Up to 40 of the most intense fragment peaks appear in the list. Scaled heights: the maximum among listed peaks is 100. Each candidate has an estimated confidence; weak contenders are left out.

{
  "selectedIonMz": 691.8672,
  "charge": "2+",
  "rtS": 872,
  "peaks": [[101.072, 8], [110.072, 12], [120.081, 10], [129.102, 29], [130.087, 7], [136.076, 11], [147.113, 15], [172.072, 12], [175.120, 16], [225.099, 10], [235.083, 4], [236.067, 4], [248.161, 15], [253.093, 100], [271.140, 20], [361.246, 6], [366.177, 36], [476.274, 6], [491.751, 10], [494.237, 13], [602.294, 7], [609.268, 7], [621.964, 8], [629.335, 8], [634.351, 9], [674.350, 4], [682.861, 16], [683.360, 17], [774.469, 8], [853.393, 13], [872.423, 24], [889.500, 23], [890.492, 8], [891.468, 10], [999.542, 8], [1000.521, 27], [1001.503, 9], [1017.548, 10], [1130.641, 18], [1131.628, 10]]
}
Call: DHIQN(+0.98)GKLDLTK [very high, 99%]
Mass error: -0.2 ppm | Share of listed intensity explained: 69% | Backbone bonds with an ion: 9 of 11 | Organism: Homo sapiens
Fragment annotation: 253.093 b(2), 366.177 b(3), 129.102 y(1)-H2O, 1000.521 y(9)-NH3, 889.500 y(8), 1130.641 y(10), 683.360 prec-NH3²⁺, 682.861 prec-H2O²⁺, 147.113 y(1), 248.161 y(2), 494.237 b(4), 110.072 imm. H, 1017.548 y(9), 225.099 a(2), 634.351 y(11)²⁺, 774.469 y(7), 999.542 y(9)-H2O, 101.072 imm. Q, 130.087 y(1)-NH3, 609.268 b(5), 361.246 y(3), 476.274 y(4), 235.083 b(2)-H2O

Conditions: The sample under study is from Homo sapiens. The sample: run type: fraction series; strain: Hep3B; material: cells; health: hepatocellular carcinoma; method: Q Exactive, data-dependent LC-MS/MS; fraction: fraction 21. Peptide fragmentation: HCD.